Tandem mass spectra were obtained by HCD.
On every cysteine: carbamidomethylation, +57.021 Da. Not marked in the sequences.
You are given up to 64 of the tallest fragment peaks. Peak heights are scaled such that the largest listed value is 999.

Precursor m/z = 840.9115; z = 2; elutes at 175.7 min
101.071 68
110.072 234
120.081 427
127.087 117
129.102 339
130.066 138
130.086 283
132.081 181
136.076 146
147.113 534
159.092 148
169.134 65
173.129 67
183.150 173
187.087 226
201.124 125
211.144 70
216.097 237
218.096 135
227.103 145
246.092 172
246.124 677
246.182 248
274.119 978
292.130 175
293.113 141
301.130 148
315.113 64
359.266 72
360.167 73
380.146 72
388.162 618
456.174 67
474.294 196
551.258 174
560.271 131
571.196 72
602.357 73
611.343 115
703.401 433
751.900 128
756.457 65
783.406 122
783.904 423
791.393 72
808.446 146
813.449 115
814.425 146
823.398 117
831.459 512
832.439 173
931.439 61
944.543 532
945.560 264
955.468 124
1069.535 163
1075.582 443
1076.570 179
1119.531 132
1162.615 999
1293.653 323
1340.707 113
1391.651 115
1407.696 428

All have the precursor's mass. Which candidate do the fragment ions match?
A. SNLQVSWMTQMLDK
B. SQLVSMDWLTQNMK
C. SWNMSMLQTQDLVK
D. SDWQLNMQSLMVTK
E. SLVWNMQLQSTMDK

C, which is SWNMSMLQTQDLVK. Ion matches (b and y): 1 for A, 2 for B, 14 for C, 1 for D and 2 for E.

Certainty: secure
Peaks accounted for:
Imm-Q	101.071
y1-H2O+	129.102
y1-NH3+	130.086
y1+	147.113
Imm-W	159.092
NM-CO internal	218.096
NM internal	246.092
a2+	246.124
y2+	246.182
b2+	274.119
WN internal	301.130
y3+	359.266
a3+	360.167
b3+	388.162
y4+	474.294
y5+	602.357
y6+	703.401
y7-H2O+	813.449
y7-NH3+	814.425
y7+	831.459
y8+	944.543
y9+	1075.582
y10+	1162.615
y11+	1293.653
y12+	1407.696